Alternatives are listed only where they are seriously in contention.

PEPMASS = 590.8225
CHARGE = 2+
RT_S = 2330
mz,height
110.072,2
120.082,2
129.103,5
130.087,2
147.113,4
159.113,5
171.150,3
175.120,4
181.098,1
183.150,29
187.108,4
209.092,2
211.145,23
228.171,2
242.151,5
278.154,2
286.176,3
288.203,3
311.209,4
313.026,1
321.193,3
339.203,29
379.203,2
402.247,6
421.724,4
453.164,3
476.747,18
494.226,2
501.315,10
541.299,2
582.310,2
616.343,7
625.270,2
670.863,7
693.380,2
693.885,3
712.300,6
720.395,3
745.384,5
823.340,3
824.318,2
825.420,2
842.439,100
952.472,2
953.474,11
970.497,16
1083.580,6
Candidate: PLQPEDVNLR
Confidence in the match: very high
Chemical formula: C51H85N15O17 | Theoretical neutral mass: 1179.6248 Da | Precursor error: +4.8 ppm | Intensity explained: 78% | Observed mass: 1179.630 Da | Stretches of unproven order: none
Fragment matches: 842.439 = y7 | 339.203 = b3 | 183.150 = a2 | 211.145 = b2 | 476.747 = y8-H2O++ | 970.497 = y8 | 953.474 = y8-NH3 | 501.315 = y4 | 616.343 = y5 | 402.247 = y3 | 1083.580 = y9 | 745.384 = y6 | 242.151 = int(LQ) | 311.209 = a3 | 175.120 = y1 | 421.724 = y7++ | 288.203 = y2 | 321.193 = b3-H2O | 582.310 = precursor-NH3++

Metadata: Material from Homo sapiens was analysed. The fragmentation method was HCD.